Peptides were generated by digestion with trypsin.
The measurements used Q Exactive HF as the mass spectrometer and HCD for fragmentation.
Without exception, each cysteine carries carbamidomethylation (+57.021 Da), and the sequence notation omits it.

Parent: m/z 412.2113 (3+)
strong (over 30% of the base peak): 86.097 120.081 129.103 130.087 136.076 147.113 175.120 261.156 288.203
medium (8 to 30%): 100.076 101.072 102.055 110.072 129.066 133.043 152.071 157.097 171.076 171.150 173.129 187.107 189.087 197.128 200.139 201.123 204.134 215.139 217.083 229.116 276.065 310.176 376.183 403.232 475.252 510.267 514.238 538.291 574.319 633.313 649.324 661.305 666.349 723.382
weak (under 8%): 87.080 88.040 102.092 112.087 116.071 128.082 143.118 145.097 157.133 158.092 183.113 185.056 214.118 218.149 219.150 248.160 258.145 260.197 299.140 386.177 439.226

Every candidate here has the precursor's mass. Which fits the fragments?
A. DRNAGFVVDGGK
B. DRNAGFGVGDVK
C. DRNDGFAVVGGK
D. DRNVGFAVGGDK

A fits best. Counting the matched b and y ions gives 9 for A, 5 for B, 4 for C and 4 for D.

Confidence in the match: confident
Annotation:
m/z 88.040: a(1)
m/z 112.087: imm. R-NH3
m/z 120.081: imm. F
m/z 129.103: y(1)-H2O
m/z 130.087: y(1)-NH3
m/z 147.113: y(1)
m/z 187.107: y(2)-NH3
m/z 204.134: y(2)
m/z 261.156: y(3)
m/z 376.183: y(4)
m/z 386.177: b(3)
m/z 403.232: GFVV internal
m/z 475.252: y(5)
m/z 514.238: b(5)
m/z 574.319: y(6)
m/z 633.313: a(6)
m/z 661.305: b(6)